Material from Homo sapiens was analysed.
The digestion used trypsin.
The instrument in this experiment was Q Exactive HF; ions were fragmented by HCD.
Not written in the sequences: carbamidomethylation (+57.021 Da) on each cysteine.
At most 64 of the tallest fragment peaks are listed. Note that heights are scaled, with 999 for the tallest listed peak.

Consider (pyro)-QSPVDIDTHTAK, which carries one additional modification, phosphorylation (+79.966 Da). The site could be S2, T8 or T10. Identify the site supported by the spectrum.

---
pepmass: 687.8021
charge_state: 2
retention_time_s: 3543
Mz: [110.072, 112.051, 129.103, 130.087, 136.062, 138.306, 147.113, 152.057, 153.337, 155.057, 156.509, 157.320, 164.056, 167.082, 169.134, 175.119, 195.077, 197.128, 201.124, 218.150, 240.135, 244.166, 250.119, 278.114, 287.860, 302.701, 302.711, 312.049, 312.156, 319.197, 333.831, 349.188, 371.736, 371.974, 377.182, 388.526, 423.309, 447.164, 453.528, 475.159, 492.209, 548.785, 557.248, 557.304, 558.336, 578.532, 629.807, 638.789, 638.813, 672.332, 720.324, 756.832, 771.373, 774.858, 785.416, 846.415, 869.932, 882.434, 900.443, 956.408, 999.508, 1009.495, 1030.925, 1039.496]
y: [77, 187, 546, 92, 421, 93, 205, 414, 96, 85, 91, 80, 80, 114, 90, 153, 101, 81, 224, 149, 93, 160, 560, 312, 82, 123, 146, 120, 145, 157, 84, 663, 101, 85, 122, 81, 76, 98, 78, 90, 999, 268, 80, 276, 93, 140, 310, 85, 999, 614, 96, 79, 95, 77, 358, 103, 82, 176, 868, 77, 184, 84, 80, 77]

The ions y6 at 672.332, y7 at 785.416 and y8 at 900.443 fit S2 and not T8. Putting the modification on S2 matches y6 at 672.332, y7 at 785.416 and y8 at 900.443; putting it on T10 does not. So it is S2: (pyro)-QS(ph)PVDIDTHTAK.

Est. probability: 0.99
Annotation: 110.072 imm H, 129.103 y1-H2O, 130.087 y1-NH3, 147.113 y1, 169.134 internal-PV-CO, 197.128 internal-PV, 201.124 y2-NH3, 218.150 y2, 278.114 b3-H3PO4, 312.156 internal-PVD, 319.197 y3, 377.182 b4-H3PO4, 447.164 a4, 475.159 b4, 492.209 b5-H3PO4, 548.785 y10++, 557.304 y5, 638.813 precursor-H3PO4++, 672.332 y6, 720.324 b7-H3PO4, 785.416 y7, 882.434 y8-H2O, 900.443 y8, 999.508 y9